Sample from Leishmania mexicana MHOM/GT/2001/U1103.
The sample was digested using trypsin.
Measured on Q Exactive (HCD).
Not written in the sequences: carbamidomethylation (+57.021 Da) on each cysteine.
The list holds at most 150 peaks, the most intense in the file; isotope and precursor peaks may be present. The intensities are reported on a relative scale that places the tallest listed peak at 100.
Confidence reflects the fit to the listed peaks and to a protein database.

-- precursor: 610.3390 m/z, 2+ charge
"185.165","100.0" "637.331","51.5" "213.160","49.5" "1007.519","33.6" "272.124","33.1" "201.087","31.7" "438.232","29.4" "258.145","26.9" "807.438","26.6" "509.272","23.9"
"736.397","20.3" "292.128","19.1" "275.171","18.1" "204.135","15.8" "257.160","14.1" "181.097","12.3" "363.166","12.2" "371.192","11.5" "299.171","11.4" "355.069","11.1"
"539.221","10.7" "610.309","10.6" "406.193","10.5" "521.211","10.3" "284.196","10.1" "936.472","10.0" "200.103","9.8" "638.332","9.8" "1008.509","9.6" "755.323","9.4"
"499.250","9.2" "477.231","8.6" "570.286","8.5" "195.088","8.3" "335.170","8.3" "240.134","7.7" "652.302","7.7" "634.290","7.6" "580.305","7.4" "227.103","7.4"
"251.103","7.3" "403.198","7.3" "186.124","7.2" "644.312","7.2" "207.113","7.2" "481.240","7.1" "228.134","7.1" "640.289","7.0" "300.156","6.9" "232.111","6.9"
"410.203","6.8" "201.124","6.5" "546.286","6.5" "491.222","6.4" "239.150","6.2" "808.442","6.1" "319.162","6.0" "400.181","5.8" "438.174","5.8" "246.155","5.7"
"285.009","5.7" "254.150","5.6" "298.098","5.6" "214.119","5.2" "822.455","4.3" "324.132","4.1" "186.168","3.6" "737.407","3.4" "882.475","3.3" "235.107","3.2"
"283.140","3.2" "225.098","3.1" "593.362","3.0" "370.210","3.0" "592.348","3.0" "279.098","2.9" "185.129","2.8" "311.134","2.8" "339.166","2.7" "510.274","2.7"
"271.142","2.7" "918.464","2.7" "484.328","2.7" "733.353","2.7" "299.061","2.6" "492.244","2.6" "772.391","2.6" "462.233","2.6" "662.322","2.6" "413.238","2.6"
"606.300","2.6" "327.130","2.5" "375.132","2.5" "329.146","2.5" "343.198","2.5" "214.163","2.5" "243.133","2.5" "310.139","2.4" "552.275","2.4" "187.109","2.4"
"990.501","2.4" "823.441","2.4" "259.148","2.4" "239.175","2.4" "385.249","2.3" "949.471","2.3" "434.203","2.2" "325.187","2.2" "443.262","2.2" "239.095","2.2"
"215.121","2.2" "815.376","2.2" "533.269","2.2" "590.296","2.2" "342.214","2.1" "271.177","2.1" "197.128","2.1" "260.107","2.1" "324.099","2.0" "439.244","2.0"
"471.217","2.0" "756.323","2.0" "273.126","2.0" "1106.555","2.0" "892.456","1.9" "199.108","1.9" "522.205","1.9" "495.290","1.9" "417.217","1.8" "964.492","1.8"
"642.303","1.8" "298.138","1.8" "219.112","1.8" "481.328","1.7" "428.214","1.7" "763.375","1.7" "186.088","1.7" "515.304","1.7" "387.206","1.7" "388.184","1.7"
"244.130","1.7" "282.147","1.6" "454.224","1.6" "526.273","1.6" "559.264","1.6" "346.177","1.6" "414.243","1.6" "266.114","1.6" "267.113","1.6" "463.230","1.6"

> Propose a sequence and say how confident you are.
LVAEAVGAAYQK (confidence 0.99)

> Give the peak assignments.
185.165 a2; 186.168 a2 iso1; 200.103 internal GAA; 201.087 internal AE; 207.113 internal AY-CO; 213.160 b2; 214.163 b2 iso1; 228.134 internal AVG; 235.107 internal AY; 257.160 y2-H2O; 258.145 y2-NH3; 259.148 y2-NH3 iso1; 272.124 internal AEA; 273.126 internal AEA iso1; 275.171 y2; 284.196 b3; 292.128 internal YQ; 299.171 internal AVGA; 300.156 internal VAE; 363.166 internal AYQ; 371.192 internal VAEA; 413.238 b4; 434.203 internal AAYQ; 438.232 y3; 492.244 y4-NH3; 509.272 y4; 510.274 y4 iso1; 580.305 y5; 637.331 y6; 638.332 y6 iso1; 736.397 y7; 807.438 y8; 808.442 y8 iso1; 918.464 y9-H2O; 936.472 y9; 990.501 y10-NH3; 1007.519 y10

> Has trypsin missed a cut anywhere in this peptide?
The peptide contains none.